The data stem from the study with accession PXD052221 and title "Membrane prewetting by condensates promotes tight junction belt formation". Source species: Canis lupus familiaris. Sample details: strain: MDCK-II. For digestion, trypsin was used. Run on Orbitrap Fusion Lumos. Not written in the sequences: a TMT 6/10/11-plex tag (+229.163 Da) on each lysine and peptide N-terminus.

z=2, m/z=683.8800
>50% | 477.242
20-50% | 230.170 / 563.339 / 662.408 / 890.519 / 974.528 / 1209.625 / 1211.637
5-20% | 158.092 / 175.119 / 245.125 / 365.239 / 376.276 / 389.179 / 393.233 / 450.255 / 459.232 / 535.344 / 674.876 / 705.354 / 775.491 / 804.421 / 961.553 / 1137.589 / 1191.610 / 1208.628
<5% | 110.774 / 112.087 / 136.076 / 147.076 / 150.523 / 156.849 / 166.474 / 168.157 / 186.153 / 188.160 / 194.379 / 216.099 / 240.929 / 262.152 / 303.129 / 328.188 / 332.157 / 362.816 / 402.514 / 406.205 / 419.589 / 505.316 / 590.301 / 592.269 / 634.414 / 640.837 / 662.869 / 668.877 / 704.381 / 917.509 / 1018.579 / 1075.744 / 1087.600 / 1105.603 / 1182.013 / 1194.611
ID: YGIVLDAGSSR
Match confidence: 99%
Next best: none
Modified residues: only the fixed ones
Elemental formula: C57[13C]4H100N15[15N]O19
Calculated mass: 1365.7455 Da
Mass error: -0.1 ppm
Backbone bonds with an ion: 10 of 10
Precursor neutral mass: 1365.745 Da
Order not shown by the fragments: none
Annotation: 112.087: R-NH3 immonium; 136.076: Y immonium; 158.092: y1-NH3+; 175.119: y1+; 216.099: internal AGS; 230.170: intact tag; 245.125: y2-NH3+; 262.152: y2+; 303.129: internal AGSS; 328.188: internal VLD; 332.157: y3-NH3+; 365.239: a1+; 389.179: y4-NH3+; 393.233: b1+; 406.205: y4+; 450.255: b2+; 459.232: y5-H2O+; 477.242: y5+; 535.344: a3+; 563.339: b3+; 592.269: y6+; 634.414: a4+; 662.408: b4+; 674.876: precursor-H2O++; 705.354: y7+; 775.491: b5+; 804.421: y8+; 890.519: b6+; 917.509: y9+; 961.553: b7+; 974.528: y10+; 1018.579: b8+; 1087.600: b9-H2O+; 1105.603: b9+